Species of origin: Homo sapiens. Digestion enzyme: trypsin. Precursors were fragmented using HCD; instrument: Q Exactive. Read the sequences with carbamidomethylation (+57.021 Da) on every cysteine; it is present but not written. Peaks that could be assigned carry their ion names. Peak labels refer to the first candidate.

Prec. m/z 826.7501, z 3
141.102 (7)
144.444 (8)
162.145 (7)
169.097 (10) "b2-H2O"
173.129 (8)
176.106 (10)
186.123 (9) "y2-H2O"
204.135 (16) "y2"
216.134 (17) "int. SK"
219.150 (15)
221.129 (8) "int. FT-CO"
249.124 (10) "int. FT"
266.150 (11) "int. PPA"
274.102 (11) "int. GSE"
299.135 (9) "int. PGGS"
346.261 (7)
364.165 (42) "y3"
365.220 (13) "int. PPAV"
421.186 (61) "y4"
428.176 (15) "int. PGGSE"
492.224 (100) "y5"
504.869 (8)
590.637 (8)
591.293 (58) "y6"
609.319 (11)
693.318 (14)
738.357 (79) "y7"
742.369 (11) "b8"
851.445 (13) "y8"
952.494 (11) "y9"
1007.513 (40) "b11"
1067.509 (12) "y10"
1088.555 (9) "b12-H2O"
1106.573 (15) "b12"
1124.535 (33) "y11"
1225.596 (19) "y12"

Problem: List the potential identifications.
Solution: VSKPGGSEPPAVFTGDTLFVAGCGK [0.99]

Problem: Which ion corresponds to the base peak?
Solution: mz=492.224; ion=y5; description=the last 5 residues (AGCGK), charge 1+

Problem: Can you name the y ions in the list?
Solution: y2, y3, y4, y5, y6, y7, y8, y9, y10, y11 and y12.

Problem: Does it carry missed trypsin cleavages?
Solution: No missed sites.

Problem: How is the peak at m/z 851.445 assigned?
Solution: At m/z 851.445: y8, corresponding to the last 8 residues (LFVAGCGK), charge 1+.